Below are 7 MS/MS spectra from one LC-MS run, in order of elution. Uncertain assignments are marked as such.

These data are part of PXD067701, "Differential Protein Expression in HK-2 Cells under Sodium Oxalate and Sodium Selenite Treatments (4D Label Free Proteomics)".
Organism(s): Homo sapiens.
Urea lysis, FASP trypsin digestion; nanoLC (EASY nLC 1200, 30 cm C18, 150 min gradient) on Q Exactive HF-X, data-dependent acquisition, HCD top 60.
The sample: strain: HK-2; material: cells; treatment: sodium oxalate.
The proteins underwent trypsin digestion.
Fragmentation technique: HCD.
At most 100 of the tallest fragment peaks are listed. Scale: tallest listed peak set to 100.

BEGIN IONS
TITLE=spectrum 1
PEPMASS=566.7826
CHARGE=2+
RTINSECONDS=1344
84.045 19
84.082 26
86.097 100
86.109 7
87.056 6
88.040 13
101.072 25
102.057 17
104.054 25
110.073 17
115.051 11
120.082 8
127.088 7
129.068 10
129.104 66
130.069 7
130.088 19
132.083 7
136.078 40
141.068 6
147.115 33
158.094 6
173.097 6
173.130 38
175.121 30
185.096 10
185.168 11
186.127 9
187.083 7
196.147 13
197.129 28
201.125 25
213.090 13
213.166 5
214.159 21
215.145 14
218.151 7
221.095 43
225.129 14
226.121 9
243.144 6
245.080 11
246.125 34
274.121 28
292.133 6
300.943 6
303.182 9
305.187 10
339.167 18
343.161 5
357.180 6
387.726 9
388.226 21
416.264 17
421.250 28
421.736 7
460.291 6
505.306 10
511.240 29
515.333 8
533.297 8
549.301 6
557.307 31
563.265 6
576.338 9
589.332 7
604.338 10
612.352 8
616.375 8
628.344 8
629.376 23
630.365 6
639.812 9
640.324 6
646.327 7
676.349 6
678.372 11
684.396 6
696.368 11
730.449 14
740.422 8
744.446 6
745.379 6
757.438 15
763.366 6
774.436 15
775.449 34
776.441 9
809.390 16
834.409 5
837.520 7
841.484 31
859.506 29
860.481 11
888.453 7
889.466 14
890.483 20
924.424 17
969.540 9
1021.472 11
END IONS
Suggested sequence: EDMQNVLQR [probable]
Fragment ions:
y1 175.121
y2 303.182
y3 416.264
y4 515.333
y5 629.376
y6 757.438
b2 245.080
y1-17 158.094
y5-17 612.352
y6-17 740.422
a1 102.057
imm. E-18 84.045
imm. L/I 86.097
imm. N 87.056
imm. D 88.040
imm. Q 101.072
imm. M 104.054

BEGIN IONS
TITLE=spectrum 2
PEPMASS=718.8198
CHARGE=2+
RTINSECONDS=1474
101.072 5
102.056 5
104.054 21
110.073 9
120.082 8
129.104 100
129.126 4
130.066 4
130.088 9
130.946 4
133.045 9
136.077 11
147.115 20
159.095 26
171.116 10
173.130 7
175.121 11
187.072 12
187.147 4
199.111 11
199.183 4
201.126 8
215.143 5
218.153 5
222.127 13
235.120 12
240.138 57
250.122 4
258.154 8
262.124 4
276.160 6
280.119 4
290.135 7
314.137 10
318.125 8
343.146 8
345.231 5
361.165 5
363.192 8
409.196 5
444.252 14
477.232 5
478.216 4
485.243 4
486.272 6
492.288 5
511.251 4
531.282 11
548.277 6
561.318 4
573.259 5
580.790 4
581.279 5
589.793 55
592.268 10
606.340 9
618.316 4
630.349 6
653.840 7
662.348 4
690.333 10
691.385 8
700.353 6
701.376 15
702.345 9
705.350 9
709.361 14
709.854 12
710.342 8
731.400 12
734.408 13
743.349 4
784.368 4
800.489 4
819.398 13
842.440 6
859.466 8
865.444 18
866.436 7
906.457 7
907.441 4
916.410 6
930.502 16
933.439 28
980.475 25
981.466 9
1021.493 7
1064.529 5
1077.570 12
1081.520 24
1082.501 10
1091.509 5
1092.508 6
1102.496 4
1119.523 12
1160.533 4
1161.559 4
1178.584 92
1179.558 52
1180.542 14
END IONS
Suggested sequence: GEMWNNLNDSEK [probable]
Fragment ions:
y1 147.115
y2 276.160
y3 363.192
y4 478.216
y5 592.268
y6 705.350
y7 819.398
y8 933.439
y9 1119.523
b2 187.072
y1-18 129.104
y1-17 130.088
y8-17 916.410
y9-17 1102.496
imm. E 102.056
imm. M 104.054
imm. W 159.095

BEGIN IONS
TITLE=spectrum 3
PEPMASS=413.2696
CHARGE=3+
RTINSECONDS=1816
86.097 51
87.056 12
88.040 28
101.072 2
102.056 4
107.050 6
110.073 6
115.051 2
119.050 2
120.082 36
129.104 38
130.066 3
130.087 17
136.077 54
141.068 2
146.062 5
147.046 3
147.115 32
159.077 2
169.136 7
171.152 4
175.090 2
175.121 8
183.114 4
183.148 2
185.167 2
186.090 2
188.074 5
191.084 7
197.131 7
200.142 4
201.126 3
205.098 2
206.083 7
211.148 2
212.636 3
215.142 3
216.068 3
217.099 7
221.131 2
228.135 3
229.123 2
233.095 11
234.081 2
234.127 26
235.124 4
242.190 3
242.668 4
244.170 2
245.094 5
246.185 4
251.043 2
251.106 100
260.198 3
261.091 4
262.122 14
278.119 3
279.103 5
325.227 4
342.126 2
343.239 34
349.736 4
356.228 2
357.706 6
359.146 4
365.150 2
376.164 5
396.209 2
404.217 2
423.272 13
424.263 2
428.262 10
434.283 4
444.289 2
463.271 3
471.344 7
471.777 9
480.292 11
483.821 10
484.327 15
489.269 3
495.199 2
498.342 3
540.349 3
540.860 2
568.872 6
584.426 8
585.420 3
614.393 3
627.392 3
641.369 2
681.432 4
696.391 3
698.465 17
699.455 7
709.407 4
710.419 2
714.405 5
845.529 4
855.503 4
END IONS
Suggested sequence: TGIVLNRPVLR [possible]
Fragment ions:
y1 175.121
y4 484.327
y4^2 242.668
y7^2 434.283
y8^2 483.821
y10^2 568.872
b2 159.077
b2-18 141.068
a3 244.170
imm. L/I 86.097
imm. N 87.056

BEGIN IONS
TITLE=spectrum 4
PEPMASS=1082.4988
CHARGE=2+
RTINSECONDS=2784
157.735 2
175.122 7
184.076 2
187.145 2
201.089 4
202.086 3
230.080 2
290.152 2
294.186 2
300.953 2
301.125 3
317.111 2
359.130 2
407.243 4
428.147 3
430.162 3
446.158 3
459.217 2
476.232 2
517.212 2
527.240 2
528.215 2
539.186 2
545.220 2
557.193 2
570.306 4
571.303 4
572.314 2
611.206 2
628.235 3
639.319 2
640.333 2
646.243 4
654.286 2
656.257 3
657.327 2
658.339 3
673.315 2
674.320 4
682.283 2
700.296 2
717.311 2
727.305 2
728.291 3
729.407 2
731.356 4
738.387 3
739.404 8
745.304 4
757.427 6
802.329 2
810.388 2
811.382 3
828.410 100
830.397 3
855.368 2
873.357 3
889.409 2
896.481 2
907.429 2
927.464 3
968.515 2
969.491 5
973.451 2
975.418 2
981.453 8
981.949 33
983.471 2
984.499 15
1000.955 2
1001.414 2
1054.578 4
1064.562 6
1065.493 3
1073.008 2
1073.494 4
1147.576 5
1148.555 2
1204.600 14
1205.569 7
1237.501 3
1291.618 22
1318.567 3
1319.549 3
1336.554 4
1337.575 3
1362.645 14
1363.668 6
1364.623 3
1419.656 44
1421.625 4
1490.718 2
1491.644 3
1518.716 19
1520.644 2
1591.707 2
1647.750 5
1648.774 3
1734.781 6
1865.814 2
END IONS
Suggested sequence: AENN[Deamidated]SEVGASGYGVPGPTWDR [possible]; else AEN[Deamidated]NSEVGASGYGVPGPTWDR [possible]
The fragments leave the site open.
Fragment ions (best match):
y1 175.122
y2 290.152
y3 476.232
y5 674.320
y6 731.356
y7 828.410
y8 927.464
y9 984.499
y10 1147.576
y11 1204.600
y12 1291.618
y13 1362.645
y14 1419.656
y15 1518.716
y16 1647.750
y17 1734.781
b2 201.089
b4 430.162
b6 646.243
b7 745.304
b8 802.329
b9 873.357
b13 1237.501
b14 1336.554
y7-18 810.388
y7-17 811.382
y13-17^2 673.315
y19-18^2 973.451
b6-18 628.235
b7-18 727.305
b7-17 728.291
b9-18 855.368
b14-18 1318.567
b14-17 1319.549
a7 717.311
prec-18^2 1073.494
internal NN[Deamidated]-28 202.086
internal NN[Deamidated] 230.080
internal NN[Deamidated]S 317.111
internal ENN[Deamidated]S 446.158

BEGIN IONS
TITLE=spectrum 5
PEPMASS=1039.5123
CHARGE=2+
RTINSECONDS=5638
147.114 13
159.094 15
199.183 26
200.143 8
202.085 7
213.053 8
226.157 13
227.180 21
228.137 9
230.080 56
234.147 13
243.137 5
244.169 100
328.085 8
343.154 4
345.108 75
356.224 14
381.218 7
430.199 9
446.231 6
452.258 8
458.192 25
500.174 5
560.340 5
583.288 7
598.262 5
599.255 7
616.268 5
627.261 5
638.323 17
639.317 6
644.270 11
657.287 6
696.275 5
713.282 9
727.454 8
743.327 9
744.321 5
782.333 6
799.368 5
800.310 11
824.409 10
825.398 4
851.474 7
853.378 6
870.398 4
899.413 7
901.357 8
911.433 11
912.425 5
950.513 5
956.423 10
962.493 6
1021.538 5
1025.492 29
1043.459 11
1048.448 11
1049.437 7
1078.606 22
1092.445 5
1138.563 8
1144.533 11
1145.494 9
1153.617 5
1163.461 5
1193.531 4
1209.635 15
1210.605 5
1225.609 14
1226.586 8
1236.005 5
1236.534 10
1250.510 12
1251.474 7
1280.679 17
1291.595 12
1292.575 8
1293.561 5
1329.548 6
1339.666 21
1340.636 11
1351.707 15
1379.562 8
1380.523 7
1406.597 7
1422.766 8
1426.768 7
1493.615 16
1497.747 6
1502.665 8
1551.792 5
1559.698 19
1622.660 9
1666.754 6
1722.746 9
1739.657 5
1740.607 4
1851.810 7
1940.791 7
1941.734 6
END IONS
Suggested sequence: none found

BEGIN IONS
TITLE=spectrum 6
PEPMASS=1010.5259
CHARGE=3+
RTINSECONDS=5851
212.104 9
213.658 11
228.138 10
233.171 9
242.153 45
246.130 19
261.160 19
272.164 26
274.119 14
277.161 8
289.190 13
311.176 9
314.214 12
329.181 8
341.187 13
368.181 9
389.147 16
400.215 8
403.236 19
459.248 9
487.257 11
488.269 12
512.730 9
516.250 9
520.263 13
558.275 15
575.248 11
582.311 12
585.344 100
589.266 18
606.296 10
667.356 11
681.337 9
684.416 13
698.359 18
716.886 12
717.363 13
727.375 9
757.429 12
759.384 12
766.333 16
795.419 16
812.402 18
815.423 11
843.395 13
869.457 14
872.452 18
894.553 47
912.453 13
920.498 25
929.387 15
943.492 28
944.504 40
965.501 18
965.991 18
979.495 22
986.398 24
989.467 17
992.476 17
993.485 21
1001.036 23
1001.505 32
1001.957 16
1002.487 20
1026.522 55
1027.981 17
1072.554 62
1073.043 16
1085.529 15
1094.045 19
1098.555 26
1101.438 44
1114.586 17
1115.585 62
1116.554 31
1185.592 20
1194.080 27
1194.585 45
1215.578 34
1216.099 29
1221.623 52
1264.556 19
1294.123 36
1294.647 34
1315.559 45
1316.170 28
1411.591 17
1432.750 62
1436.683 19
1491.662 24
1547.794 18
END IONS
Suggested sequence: SALQSINEWAAQTTDGKLPEVTK[Carbamyl]DVER [unlikely]; else SALQSINEWAAQTTDGK[Carbamyl]LPEVTKDVER [unlikely]
The fragments leave the site open.
Fragment ions (best match):
y3 403.236
y9 1115.585
y14^2 815.423
y17^2 965.501
y18^2 1001.036
y19^2 1094.045
y21^2 1215.578
b3 272.164
b4 400.215
b5 487.257
y7-17 872.452
y8-17 1001.505
y9-17 1098.555
y19-17^2 1085.529

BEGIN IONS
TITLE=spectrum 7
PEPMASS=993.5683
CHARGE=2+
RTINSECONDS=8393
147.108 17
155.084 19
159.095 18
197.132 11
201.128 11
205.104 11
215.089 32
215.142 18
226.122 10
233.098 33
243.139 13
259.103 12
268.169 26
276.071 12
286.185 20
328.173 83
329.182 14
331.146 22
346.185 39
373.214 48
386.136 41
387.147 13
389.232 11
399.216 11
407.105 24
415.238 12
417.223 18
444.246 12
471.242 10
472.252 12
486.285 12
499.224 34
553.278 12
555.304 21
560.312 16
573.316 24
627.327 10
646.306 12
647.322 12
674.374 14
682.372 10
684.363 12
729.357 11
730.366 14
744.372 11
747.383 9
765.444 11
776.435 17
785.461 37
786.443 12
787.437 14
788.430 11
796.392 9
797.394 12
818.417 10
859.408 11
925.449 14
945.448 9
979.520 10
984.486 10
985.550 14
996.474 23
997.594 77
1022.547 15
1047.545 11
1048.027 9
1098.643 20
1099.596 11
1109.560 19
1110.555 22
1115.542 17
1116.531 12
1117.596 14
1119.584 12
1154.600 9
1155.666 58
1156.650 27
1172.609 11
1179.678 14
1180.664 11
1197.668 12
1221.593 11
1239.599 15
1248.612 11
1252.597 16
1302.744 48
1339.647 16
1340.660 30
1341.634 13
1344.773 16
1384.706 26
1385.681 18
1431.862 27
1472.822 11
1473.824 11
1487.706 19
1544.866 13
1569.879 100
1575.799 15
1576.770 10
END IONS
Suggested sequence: MTIAPGLFGTPLLTSLPEK [confident]
Fragment ions:
y3 373.214
y4 486.285
y5 573.316
y6 674.374
y9 997.594
y10 1098.643
y11 1155.666
y12 1302.744
y14 1472.822
y15 1569.879
y15^2 785.461
b2 233.098
b3 346.185
b4 417.223
b7 684.363
y5-18 555.304
y15-18^2 776.435
b2-18 215.089
b3-18 328.173
b6-18 553.278
a2 205.104
internal PGLF 415.238
y14 iso1 1473.824